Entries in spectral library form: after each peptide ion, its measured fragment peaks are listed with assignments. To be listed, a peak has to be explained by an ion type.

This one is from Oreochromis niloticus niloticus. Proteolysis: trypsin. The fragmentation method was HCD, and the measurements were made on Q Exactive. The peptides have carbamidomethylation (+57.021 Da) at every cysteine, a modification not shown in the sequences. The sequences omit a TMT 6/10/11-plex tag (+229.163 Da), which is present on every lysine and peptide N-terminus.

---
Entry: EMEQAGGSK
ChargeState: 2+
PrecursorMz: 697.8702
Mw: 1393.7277
mz: [230.171, 331.218, 359.214, 376.277, 462.259, 463.309, 490.254, 520.331, 577.354, 591.303, 619.298, 648.390, 688.870, 689.359, 719.360, 747.357, 759.424, 776.449, 790.399, 818.395, 875.413, 905.489, 1019.464, 1036.532]
ab: [999, 159, 439, 205, 82, 91, 212, 79, 250, 104, 280, 265, 131, 165, 30, 241, 90, 129, 22, 126, 30, 97, 23, 159]
ion: ["cleaved tag", "a1", "b1", "y1", "a2", "y2", "b2", "y3", "y4", "a3", "b3", "y5", "precursor-H2O²⁺", "precursor-NH3²⁺", "a4", "b4", "y6-NH3", "y6", "a5", "b5", "b6", "y7", "b8", "y8"]
Conf.: 0.99

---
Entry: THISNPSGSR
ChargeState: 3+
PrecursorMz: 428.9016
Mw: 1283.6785
mz: [110.072, 112.087, 157.098, 158.093, 175.119, 185.093, 202.083, 230.171, 234.642, 245.125, 251.150, 252.133, 291.185, 302.147, 303.223, 319.174, 325.695, 331.218, 334.700, 382.716, 383.209, 388.194, 389.178, 391.722, 406.206, 440.283, 450.267, 468.278, 485.249, 486.232, 503.259, 553.367, 581.362, 617.301, 704.334, 782.437]
ab: [375, 92, 40, 115, 255, 51, 48, 236, 218, 17, 15, 180, 19, 17, 54, 129, 167, 308, 163, 49, 49, 15, 56, 52, 291, 223, 117, 999, 51, 79, 603, 37, 49, 125, 232, 25]
ion: ["imm H", "imm R-NH3", "int(PS-CO)", "y1-NH3", "y1", "int(PS)", "int(SN)", "cleaved tag", "b2²⁺", "y2-NH3", "int(HI)", "y5²⁺", "b3²⁺", "y3-NH3", "a1", "y3", "b4-H2O²⁺", "b1", "b4²⁺", "b5-H2O²⁺", "b5-NH3²⁺", "y4-H2O", "y4-NH3", "b5²⁺", "y4", "a2", "b2-H2O", "b2", "y5-H2O", "y5-NH3", "y5", "a3", "b3", "y6", "y7", "b5"]
Conf.: 0.99

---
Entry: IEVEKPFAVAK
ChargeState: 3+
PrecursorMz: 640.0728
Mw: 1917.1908
mz: [120.081, 217.134, 230.171, 245.129, 315.260, 316.166, 343.255, 376.276, 415.236, 444.303, 447.314, 472.298, 487.309, 529.338, 543.370, 546.383, 571.367, 577.865, 586.379, 602.388, 609.904, 617.420, 634.069, 651.399, 672.415, 674.426, 686.917, 700.410, 715.422, 723.959, 736.451, 764.488, 771.971, 779.473, 788.480, 861.542, 1057.665]
ab: [13, 33, 999, 27, 142, 40, 199, 195, 16, 39, 254, 239, 16, 307, 23, 157, 85, 19, 12, 13, 134, 153, 25, 118, 29, 64, 184, 170, 26, 101, 96, 54, 52, 21, 155, 390, 29]
ion: ["imm F", "int(PF-CO)", "cleaved tag", "int(PF)", "a1", "int(PFA)", "b1", "y1", "int(PFAV)", "a2", "y2", "b2", "int(EK)", "b5²⁺", "a3", "y3", "b3", "b6²⁺", "int(VEK)", "int(KPF)", "y7²⁺", "y4", "precursor-H2O³⁺", "b7²⁺", "a4", "y8²⁺", "b8²⁺", "b4", "int(EVEK)", "y9²⁺", "b9²⁺", "y5", "b10²⁺", "y10-H2O²⁺", "y10²⁺", "y6", "b5"]
Conf.: 0.99

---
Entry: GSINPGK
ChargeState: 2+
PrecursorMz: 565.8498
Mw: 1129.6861
mz: [230.171, 259.198, 269.125, 287.192, 346.230, 374.225, 376.276, 416.271, 433.298, 459.315, 487.309, 530.352, 556.846, 557.341, 573.356, 601.352, 627.367, 644.395, 755.420, 757.477, 844.507]
ab: [999, 36, 30, 98, 69, 214, 291, 63, 36, 89, 142, 397, 28, 61, 53, 332, 25, 149, 21, 27, 28]
ion: ["cleaved tag", "a1", "int(NPG)", "b1", "a2", "b2", "y1", "y2-NH3", "y2", "a3", "b3", "y3", "precursor-H2O²⁺", "precursor-NH3²⁺", "a4", "b4", "y4-NH3", "y4", "b6", "y5", "y6"]
Conf.: 0.99

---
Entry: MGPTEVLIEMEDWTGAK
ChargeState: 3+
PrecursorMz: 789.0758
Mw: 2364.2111
mz: [102.055, 104.053, 155.081, 159.076, 159.091, 199.180, 215.138, 217.081, 227.066, 227.175, 230.170, 233.095, 243.079, 243.134, 245.076, 261.090, 274.118, 288.133, 302.113, 356.217, 361.210, 376.116, 376.275, 418.232, 447.313, 504.334, 587.371, 598.321, 605.381, 616.332, 745.374, 773.445, 791.461, 816.445, 844.443, 906.486, 929.533, 957.526, 1035.524, 1070.612, 1166.567, 1199.652, 1295.602, 1574.752]
ab: [240, 253, 37, 48, 781, 88, 48, 46, 40, 82, 723, 107, 77, 182, 95, 120, 59, 26, 46, 41, 90, 101, 652, 64, 297, 999, 34, 44, 659, 80, 669, 33, 192, 111, 672, 152, 72, 632, 68, 238, 36, 180, 40, 84]
ion: ["imm E", "imm M", "int(GP)", "int(TG)", "imm W", "int(LI-CO)", "int(IE-CO)", "int(ED-CO)", "int(ED-H2O)", "int(LI)", "cleaved tag", "int(EM-CO)", "int(EM-H2O)", "int(IE)", "int(ED)", "int(EM)", "int(DW-CO)", "int(WT)", "int(DW)", "int(LIE)", "b1", "int(MED)", "y1", "b2", "y2", "y3", "y4-H2O", "b4-H2O", "y4", "b4", "b5", "y5-H2O", "y5", "a6", "b6", "y6", "a7", "b7", "y7", "b8", "y8", "b9", "y9", "b12"]
Conf.: 0.99

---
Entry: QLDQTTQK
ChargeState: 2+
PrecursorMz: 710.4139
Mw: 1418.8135
mz: [101.071, 230.170, 330.234, 358.229, 376.275, 443.318, 471.312, 487.309, 504.334, 586.341, 605.383, 701.900, 706.434, 714.400, 815.448, 817.464, 834.485, 916.494, 949.520]
ab: [28, 999, 156, 359, 305, 27, 61, 33, 93, 358, 39, 116, 112, 89, 36, 32, 76, 27, 109]
ion: ["imm Q", "cleaved tag", "a1", "b1", "y1", "a2", "b2", "y2-NH3", "y2", "b3", "y3", "precursor-NH3²⁺", "y4", "b4", "b5", "y5-NH3", "y5", "b6", "y6"]
Conf.: 0.99